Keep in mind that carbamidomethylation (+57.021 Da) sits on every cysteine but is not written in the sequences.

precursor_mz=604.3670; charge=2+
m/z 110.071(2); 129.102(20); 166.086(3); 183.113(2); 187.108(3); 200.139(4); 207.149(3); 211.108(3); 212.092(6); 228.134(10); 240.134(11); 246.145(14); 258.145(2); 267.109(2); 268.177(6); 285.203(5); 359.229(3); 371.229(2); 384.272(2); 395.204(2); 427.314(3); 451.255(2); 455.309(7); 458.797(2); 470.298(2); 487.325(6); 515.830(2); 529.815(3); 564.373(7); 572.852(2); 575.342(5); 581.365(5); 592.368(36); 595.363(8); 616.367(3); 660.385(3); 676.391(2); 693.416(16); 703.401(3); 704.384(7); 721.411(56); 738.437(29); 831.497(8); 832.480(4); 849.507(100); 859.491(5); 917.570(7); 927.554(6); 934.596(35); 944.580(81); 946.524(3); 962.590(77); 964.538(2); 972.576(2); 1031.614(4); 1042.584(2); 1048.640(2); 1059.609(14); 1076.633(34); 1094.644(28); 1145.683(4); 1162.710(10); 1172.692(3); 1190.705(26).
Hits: {"KRVAHEKINL": 0.99}
Mods: none; Formula: C53H94N18O14; Calculated mass: 1206.7197 Da; Matched intensity: 75%; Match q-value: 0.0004; Protein: Large ribosomal subunit protein uL3 (rpl-3, P50880); Precursor neutral mass: 1206.719 Da; Residues whose order the peaks leave open: K1-R2
Peak assignments:
m/z 110.071(2) = immonium H; 129.102(20) = unassigned; 166.086(3) = unassigned; 183.113(2) = unassigned; 187.108(3) = unassigned; 200.139(4) = unassigned; 207.149(3) = unassigned; 211.108(3) = unassigned; 212.092(6) = unassigned; 228.134(10) = y2-H2O; 240.134(11) = int(EK-H2O); 246.145(14) = y2; 258.145(2) = int(EK); 267.109(2) = int(HE); 268.177(6) = b2-NH3; 285.203(5) = b2; 359.229(3) = y3; 371.229(2) = int(EKI); 384.272(2) = b3; 395.204(2) = int(HEK); 427.314(3) = a4; 451.255(2) = unassigned; 455.309(7) = b4; 458.797(2) = unassigned; 470.298(2) = y4-NH3; 487.325(6) = y4; 515.830(2) = unassigned; 529.815(3) = b9-H2O++; 564.373(7) = a5; 572.852(2) = unassigned; 575.342(5) = b5-NH3; 581.365(5) = unassigned; 592.368(36) = b5; 595.363(8) = parent-H2O++; 616.367(3) = y5; 660.385(3) = unassigned; 676.391(2) = unassigned; 693.416(16) = a6; 703.401(3) = b6-H2O; 704.384(7) = b6-NH3; 721.411(56) = b6; 738.437(29) = unassigned; 831.497(8) = b7-H2O; 832.480(4) = b7-NH3; 849.507(100) = b7; 859.491(5) = unassigned; 917.570(7) = unassigned; 927.554(6) = unassigned; 934.596(35) = a8; 944.580(81) = b8-H2O; 946.524(3) = unassigned; 962.590(77) = b8; 964.538(2) = unassigned; 972.576(2) = unassigned; 1031.614(4) = unassigned; 1042.584(2) = unassigned; 1048.640(2) = a9; 1059.609(14) = b9-NH3; 1076.633(34) = b9; 1094.644(28) = unassigned; 1145.683(4) = unassigned; 1162.710(10) = unassigned; 1172.692(3) = unassigned; 1190.705(26) = unassigned.

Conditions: Species sampled: Caenorhabditis elegans. Sample conditions: strain: syp-4::ha(ie29); gfp::cosa-1(meIs8); genotype: HA-tagged SYP-4, GFP-tagged COSA-1; material: meiotic nuclei from germline; time: young adult (48 hours after L1); medium: peptone-enriched nematode growth medium with E. coli OP50; treatment: bait: anti-HA antibody (SYP-4::HA); extract: anti-HA immunoprecipitation, in-gel digestion. Protease used: chymotrypsin.